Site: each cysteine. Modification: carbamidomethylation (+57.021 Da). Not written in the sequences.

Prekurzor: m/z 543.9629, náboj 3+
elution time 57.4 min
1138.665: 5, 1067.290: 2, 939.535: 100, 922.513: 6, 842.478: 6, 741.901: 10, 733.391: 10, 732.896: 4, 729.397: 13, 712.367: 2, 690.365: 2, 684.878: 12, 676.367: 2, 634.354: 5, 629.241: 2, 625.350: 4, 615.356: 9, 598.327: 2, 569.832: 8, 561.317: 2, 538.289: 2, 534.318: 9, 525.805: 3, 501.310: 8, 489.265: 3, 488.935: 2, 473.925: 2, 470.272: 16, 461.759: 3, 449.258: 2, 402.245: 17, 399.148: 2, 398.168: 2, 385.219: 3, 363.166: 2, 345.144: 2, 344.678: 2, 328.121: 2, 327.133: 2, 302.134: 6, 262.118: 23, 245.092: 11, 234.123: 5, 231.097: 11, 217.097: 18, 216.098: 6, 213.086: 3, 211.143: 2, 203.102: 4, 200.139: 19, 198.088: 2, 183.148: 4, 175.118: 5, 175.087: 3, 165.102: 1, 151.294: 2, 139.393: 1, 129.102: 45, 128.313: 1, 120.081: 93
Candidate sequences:
1) FNTEAKPLNNVNIR (high, 99%)
Molecular formula: C71H116N22O22
Precursor error: +2.1 ppm
Intensity explained: 82%
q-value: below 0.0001
Protein match: Oligopeptide ABC transporter (Binding lipoprotein) (BATR1942_03350, A0ABM5LUU7)
Organism: Bacillus atrophaeus
Residues the ladder does not order: N12-I13
Assignments: y8+ at 939.535, imm(F) at 120.081, b2+ at 262.118, AK internal at 200.139, y3+ at 402.245, y8++ at 470.272, y6+ at 729.397, y12++ at 684.878, b2-NH3+ at 245.092, TE internal at 231.097, y13-NH3++ at 733.391, y13++ at 741.901, y9++ at 534.318, y5+ at 615.356, y10++ at 569.832, y4+ at 501.310, y8-NH3+ at 922.513, y7+ at 842.478, NT internal at 216.098, TEA internal at 302.134, y1+ at 175.118, a2+ at 234.123, y11++ at 634.354, y10+ at 1138.665, y11-H2O++ at 625.350, y13-H2O++ at 732.896, TE-CO internal at 203.102, PL-CO internal at 183.148, y3-NH3+ at 385.219, y8-NH3++ at 461.759, y9-NH3++ at 525.805, TE-H2O internal at 213.086, PL internal at 211.143, y12-NH3++ at 676.367, p-NH3+++ at 538.289, y5-NH3+ at 598.327, y6-NH3+ at 712.367, y10-NH3++ at 561.317, b3+ at 363.166, NT-H2O internal at 198.088

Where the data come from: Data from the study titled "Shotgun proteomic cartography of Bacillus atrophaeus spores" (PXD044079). Source organism: Bacillus atrophaeus ATCC 9372. The sample was digested using trypsin. What were the spectra measured on? Q Exactive HF.